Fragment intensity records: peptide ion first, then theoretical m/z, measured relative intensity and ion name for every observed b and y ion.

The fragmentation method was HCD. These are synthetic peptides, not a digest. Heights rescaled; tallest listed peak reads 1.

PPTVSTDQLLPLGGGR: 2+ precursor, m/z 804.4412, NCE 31
```
175.119 (Intensität 0.09) [y1+],
195.113 (Intensität 0.09) [b2+],
232.140 (Intensität 0.03) [y2+],
289.162 (Intensität 0.05) [y3+],
296.160 (Intensität 0.20) [b3+],
346.183 (Intensität 0.13) [y4+],
395.229 (Intensität 0.27) [b4+],
459.267 (Intensität 0.05) [y5+],
482.261 (Intensität 0.10) [b5+],
556.320 (Intensität 1.00) [y6+],
583.309 (Intensität 0.04) [b6+],
669.404 (Intensität 0.30) [y7+],
698.336 (Intensität 0.24) [b7+],
755.915 (Intensität 0.36) [y15++],
782.488 (Intensität 0.18) [y8+],
826.394 (Intensität 0.06) [b8+],
910.547 (Intensität 0.34) [y9+],
939.478 (Intensität 0.11) [b9+],
1025.574 (Intensität 0.20) [y10+],
1052.562 (Intensität 0.17) [b10+],
1126.621 (Intensität 0.20) [y11+],
1213.654 (Intensität 0.47) [y12+],
1312.722 (Intensität 0.18) [y13+],
1413.770 (Intensität 0.18) [y14+],
1510.822 (Intensität 0.14) [y15+]
```

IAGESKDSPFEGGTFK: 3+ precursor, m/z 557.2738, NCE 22
```
147.113 (Intensität 0.01) [y1+],
185.128 (Intensität 0.27) [b2+],
242.150 (Intensität 0.02) [b3+],
294.181 (Intensität 0.01) [y2+],
319.661 (Intensität 0.01) [y6++],
371.193 (Intensität 0.02) [b4+],
394.693 (Intensität 0.01) [b8++],
441.721 (Intensität 0.05) [y8++],
443.219 (Intensität 0.03) [b9++],
452.250 (Intensität 0.01) [y4+],
485.237 (Intensität 0.01) [y9++],
509.272 (Intensität 0.06) [y5+],
516.753 (Intensität 0.02) [b10++],
581.275 (Intensität 0.02) [b11++],
606.798 (Intensität 0.01) [y11++],
638.314 (Intensität 0.06) [y6+],
650.314 (Intensität 0.09) [y12++],
701.346 (Intensität 0.01) [b7+],
714.836 (Intensität 0.03) [y13++],
743.346 (Intensität 1.00) [y14++],
778.865 (Intensität 0.56) [y15++],
785.383 (Intensität 0.02) [y7+],
788.378 (Intensität 0.03) [b8+],
882.436 (Intensität 0.02) [y8+],
969.468 (Intensität 0.01) [y9+],
1032.500 (Intensität 0.01) [b10+],
1084.495 (Intensität 0.01) [y10+]
```

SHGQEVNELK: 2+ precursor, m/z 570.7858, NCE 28
```
147.113 (Intensität 0.17) [y1+],
225.098 (Intensität 1.00) [b2+],
260.197 (Intensität 0.22) [y2+],
282.120 (Intensität 0.10) [b3+],
319.648 (Intensität 0.01) [b6++],
376.670 (Intensität 0.02) [b7++],
389.239 (Intensität 0.03) [y3+],
410.178 (Intensität 0.05) [b4+],
441.191 (Intensität 0.06) [b8++],
497.733 (Intensität 0.01) [b9++],
503.282 (Intensität 0.09) [y4+],
527.270 (Intensität 0.41) [y9++],
539.221 (Intensität 0.07) [b5+],
602.351 (Intensität 0.08) [y5+],
638.289 (Intensität 0.10) [b6+],
731.393 (Intensität 0.09) [y6+],
752.332 (Intensität 0.09) [b7+],
859.452 (Intensität 0.09) [y7+],
881.375 (Intensität 0.25) [b8+],
916.473 (Intensität 1.00) [y8+],
994.459 (Intensität 0.09) [b9+]
```

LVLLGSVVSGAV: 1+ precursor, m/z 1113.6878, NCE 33
```
118.086 (Intensität 0.01) [y1+],
189.123 (Intensität 0.03) [y2+],
213.160 (Intensität 0.79) [b2+],
246.145 (Intensität 0.02) [y3+],
326.244 (Intensität 1.00) [b3+],
333.177 (Intensität 0.08) [y4+],
432.245 (Intensität 0.06) [y5+],
439.328 (Intensität 0.21) [b4+],
496.349 (Intensität 0.15) [b5+],
531.314 (Intensität 0.01) [y6+],
583.381 (Intensität 0.27) [b6+],
682.450 (Intensität 0.14) [b7+],
781.518 (Intensität 0.03) [b8+],
788.451 (Intensität 0.01) [y9+],
868.550 (Intensität 0.01) [b9+],
901.535 (Intensität 0.01) [y10+]
```

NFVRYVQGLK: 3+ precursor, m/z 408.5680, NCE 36
```
147.113 (Intensität 1.00) [y1+],
260.197 (Intensität 0.27) [y2+],
262.119 (Intensität 0.04) [b2+],
317.218 (Intensität 0.41) [y3+],
432.259 (Intensität 0.24) [y7++],
445.277 (Intensität 0.19) [y4+],
481.793 (Intensität 0.34) [y8++],
517.288 (Intensität 0.03) [b4+],
544.345 (Intensität 0.06) [y5+],
555.327 (Intensität 0.07) [y9++],
680.352 (Intensität 0.03) [b5+],
707.409 (Intensität 0.08) [y6+]
```

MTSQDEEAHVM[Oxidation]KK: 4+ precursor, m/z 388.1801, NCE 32
```
147.113 (Intensität 0.59) [y1+],
233.095 (Intensität 1.00) [b2+],
275.208 (Intensität 0.27) [y2+],
329.689 (Intensität 0.54) [y5++],
365.207 (Intensität 0.72) [y6++],
422.243 (Intensität 0.26) [y3+],
429.729 (Intensität 0.43) [y7++],
448.186 (Intensität 0.11) [b4+],
494.250 (Intensität 0.22) [y8++],
521.312 (Intensität 0.66) [y4+],
551.763 (Intensität 0.20) [y9++],
563.213 (Intensität 0.22) [b5+],
658.370 (Intensität 0.30) [y5+],
729.408 (Intensität 0.18) [y6+]
```

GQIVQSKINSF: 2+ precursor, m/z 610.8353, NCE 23
```
166.086 (Intensität 0.10) [y1+],
186.087 (Intensität 0.87) [b2+],
253.118 (Intensität 0.29) [y2+],
299.171 (Intensität 0.71) [b3+],
367.161 (Intensität 0.11) [y3+],
398.240 (Intensität 0.32) [b4+],
412.219 (Intensität 0.02) [y7++],
461.753 (Intensität 0.04) [y8++],
480.245 (Intensität 0.04) [y4+],
484.780 (Intensität 0.04) [b9++],
518.295 (Intensität 0.14) [y9++],
526.298 (Intensität 0.10) [b5+],
528.296 (Intensität 0.19) [b10++],
608.340 (Intensität 0.11) [y5+],
613.330 (Intensität 0.06) [b6+],
695.372 (Intensität 0.42) [y6+],
741.425 (Intensität 0.05) [b7+],
823.431 (Intensität 0.77) [y7+],
854.509 (Intensität 0.22) [b8+],
922.499 (Intensität 1.00) [y8+],
968.552 (Intensität 0.26) [b9+],
1035.583 (Intensität 0.44) [y9+],
1055.584 (Intensität 0.07) [b10+]
```

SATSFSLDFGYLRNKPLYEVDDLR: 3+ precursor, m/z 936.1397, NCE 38
```
159.076 (Intensität 0.21) [b2+],
175.119 (Intensität 0.22) [y1+],
260.124 (Intensität 0.08) [b3+],
288.203 (Intensität 1.00) [y2+],
347.156 (Intensität 0.02) [b4+],
403.230 (Intensität 0.18) [y3+],
518.257 (Intensität 0.02) [y4+],
617.325 (Intensität 0.06) [y5+],
746.368 (Intensität 0.04) [y6+],
897.481 (Intensität 0.02) [y14++],
909.431 (Intensität 0.06) [y7+],
925.992 (Intensität 0.09) [y15++],
999.526 (Intensität 0.26) [y16++],
1022.515 (Intensität 0.02) [y8+],
1057.039 (Intensität 0.08) [y17++],
1113.581 (Intensität 0.07) [y18++],
1119.568 (Intensität 0.17) [y9+],
1157.097 (Intensität 0.13) [y19++],
1230.632 (Intensität 0.09) [y20++],
1274.148 (Intensität 0.04) [y21++],
1361.706 (Intensität 0.02) [y11+]
```

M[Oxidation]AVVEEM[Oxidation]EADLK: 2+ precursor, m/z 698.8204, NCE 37
```
147.113 (Intensität 0.20) [y1+],
219.080 (Intensität 1.00) [b2+],
260.197 (Intensität 0.25) [y2+],
318.148 (Intensität 0.94) [b3+],
375.224 (Intensität 0.16) [y3+],
417.217 (Intensität 0.03) [b4+],
446.261 (Intensität 0.19) [y4+],
575.304 (Intensität 0.10) [y5+],
722.339 (Intensität 0.10) [y6+],
851.382 (Intensität 0.08) [y7+],
980.424 (Intensität 0.15) [y8+],
1079.493 (Intensität 0.13) [y9+],
1178.561 (Intensität 0.05) [y10+]
```

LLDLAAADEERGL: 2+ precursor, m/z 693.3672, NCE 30
```
132.102 (Intensität 0.03) [y1+],
189.123 (Intensität 0.01) [y2+],
227.175 (Intensität 0.28) [b2+],
342.202 (Intensität 0.97) [b3+],
345.224 (Intensität 0.07) [y3+],
455.286 (Intensität 0.09) [b4+],
474.267 (Intensität 0.10) [y4+],
526.324 (Intensität 0.08) [b5+],
597.361 (Intensität 0.04) [b6+],
603.310 (Intensität 0.19) [y5+],
636.825 (Intensität 0.01) [y12++],
668.398 (Intensität 0.02) [b7+],
718.337 (Intensität 0.31) [y6+],
789.374 (Intensität 0.55) [y7+],
860.411 (Intensität 1.00) [y8+],
931.448 (Intensität 0.77) [y9+],
1044.532 (Intensität 0.20) [y10+],
1159.559 (Intensität 0.54) [y11+],
1272.643 (Intensität 0.05) [y12+]
```

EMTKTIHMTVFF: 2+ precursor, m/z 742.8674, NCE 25
```
166.086 (Intensität 0.13) [y1+],
261.090 (Intensität 0.13) [b2+],
313.155 (Intensität 1.00) [y2+],
412.223 (Intensität 0.12) [y3+],
421.215 (Intensität 0.07) [b7++],
486.736 (Intensität 0.15) [b8++],
498.255 (Intensität 0.05) [y8++],
537.260 (Intensität 0.55) [b9++],
586.794 (Intensität 0.60) [b10++],
591.281 (Intensität 0.07) [b5+],
612.826 (Intensität 0.09) [y10++],
660.328 (Intensität 0.42) [b11++],
678.346 (Intensität 0.05) [y11++],
704.365 (Intensität 0.04) [b6+],
781.370 (Intensität 0.14) [y6+],
841.424 (Intensität 0.20) [b7+],
894.454 (Intensität 0.08) [y7+],
972.464 (Intensität 0.18) [b8+],
995.502 (Intensität 0.09) [y8+],
1073.512 (Intensität 0.19) [b9+],
1123.597 (Intensität 0.07) [y9+],
1172.580 (Intensität 0.40) [b10+],
1224.645 (Intensität 0.10) [y10+],
1319.649 (Intensität 0.05) [b11+]
```

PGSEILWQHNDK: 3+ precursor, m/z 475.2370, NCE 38
```
147.113 (Intensität 0.79) [y1+],
155.081 (Intensität 0.59) [b2+],
242.114 (Intensität 0.35) [b3+],
262.140 (Intensität 0.13) [y2+],
371.156 (Intensität 1.00) [b4+],
376.183 (Intensität 0.53) [y3+],
484.240 (Intensität 0.49) [b5+],
513.242 (Intensität 0.86) [y4+],
527.277 (Intensität 0.10) [y8++],
597.324 (Intensität 0.18) [b6+],
641.300 (Intensität 0.17) [y5+],
827.379 (Intensität 0.34) [y6+],
940.464 (Intensität 0.22) [y7+]
```

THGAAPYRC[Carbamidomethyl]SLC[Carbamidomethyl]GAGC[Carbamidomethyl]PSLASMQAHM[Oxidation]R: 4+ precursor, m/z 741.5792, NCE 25
```
175.119 (Intensität 0.05) [y1+],
230.110 (Intensität 0.04) [y3++],
239.114 (Intensität 1.00) [b2+],
265.629 (Intensität 0.01) [y4++],
296.135 (Intensität 0.12) [b3+],
322.154 (Intensität 0.08) [y2+],
329.658 (Intensität 0.02) [y5++],
367.172 (Intensität 0.13) [b4+],
395.178 (Intensität 0.05) [y6++],
427.717 (Intensität 0.02) [b8++],
438.210 (Intensität 0.23) [b5+],
438.694 (Intensität 0.11) [y7++],
459.213 (Intensität 0.13) [y3+],
474.213 (Intensität 0.10) [y8++],
501.559 (Intensität 0.04) [b14+++],
520.566 (Intensität 0.04) [b15+++],
530.250 (Intensität 0.12) [y4+],
530.755 (Intensität 0.07) [y9++],
551.248 (Intensität 0.02) [b10++],
573.910 (Intensität 0.04) [b16+++],
583.914 (Intensität 0.02) [y16+++],
607.790 (Intensität 0.07) [b11++],
622.797 (Intensität 0.26) [y11++],
635.271 (Intensität 0.05) [b18+++],
658.309 (Intensität 0.20) [y5+],
687.806 (Intensität 0.09) [b12++],
696.645 (Intensität 0.04) [b20+++],
702.813 (Intensität 0.04) [y12++],
716.316 (Intensität 0.27) [b13++],
731.323 (Intensität 0.13) [y13++],
751.835 (Intensität 0.17) [b14++],
766.842 (Intensität 0.02) [y14++],
780.346 (Intensität 0.15) [b15++],
789.349 (Intensität 0.11) [y6+],
795.353 (Intensität 0.08) [y15++],
810.352 (Intensität 0.02) [y21+++],
842.702 (Intensität 0.24) [y22+++],
860.361 (Intensität 0.38) [b16++],
866.381 (Intensität 0.12) [y23+++],
875.368 (Intensität 0.07) [y16++],
876.381 (Intensität 0.32) [y7+],
881.388 (Intensität 0.02) [b25+++],
890.060 (Intensität 0.05) [y24+++],
909.068 (Intensität 0.61) [y25+++],
930.399 (Intensität 0.03) [b26+++],
947.419 (Intensität 0.25) [y8+],
952.403 (Intensität 0.11) [b18++],
1008.945 (Intensität 0.05) [b19++],
1044.464 (Intensität 0.03) [b20++],
1060.503 (Intensität 0.05) [y9+],
1087.980 (Intensität 0.02) [b21++],
1244.587 (Intensität 0.09) [y11+]
```